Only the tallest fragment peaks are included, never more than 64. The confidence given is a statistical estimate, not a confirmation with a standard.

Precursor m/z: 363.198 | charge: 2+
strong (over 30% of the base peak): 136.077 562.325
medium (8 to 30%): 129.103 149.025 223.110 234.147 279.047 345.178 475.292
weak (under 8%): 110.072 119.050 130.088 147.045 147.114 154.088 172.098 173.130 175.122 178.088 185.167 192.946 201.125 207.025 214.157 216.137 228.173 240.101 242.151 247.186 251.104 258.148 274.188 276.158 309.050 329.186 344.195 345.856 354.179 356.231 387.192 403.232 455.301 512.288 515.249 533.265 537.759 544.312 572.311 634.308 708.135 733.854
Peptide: YSLQSK (confidence 95%)
Mods: none
Theoretical neutral mass: 724.3756 Da
Bonds covered: 4 of 5
From protein: Glypican-4 (GPC4, O75487)
Protein positions: 75-80
Taxon: Homo sapiens
Marked peaks:
  129.103 y1-H2O
  130.088 y1-NH3
  136.077 immonium Y
  147.114 y1
  173.130 SL-CO internal
  201.125 SL internal
  214.157 LQ-CO internal
  216.137 y2-H2O
  223.110 a2
  234.147 y2
  242.151 LQ internal
  251.104 b2
  329.186 SLQ internal
  344.195 y3-H2O
  345.178 y3-NH3
  475.292 y4
  544.312 y5-H2O
  562.325 y5

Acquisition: Material from Homo sapiens was analysed. Proteins were digested with trypsin. The method of fragmentation was HCD.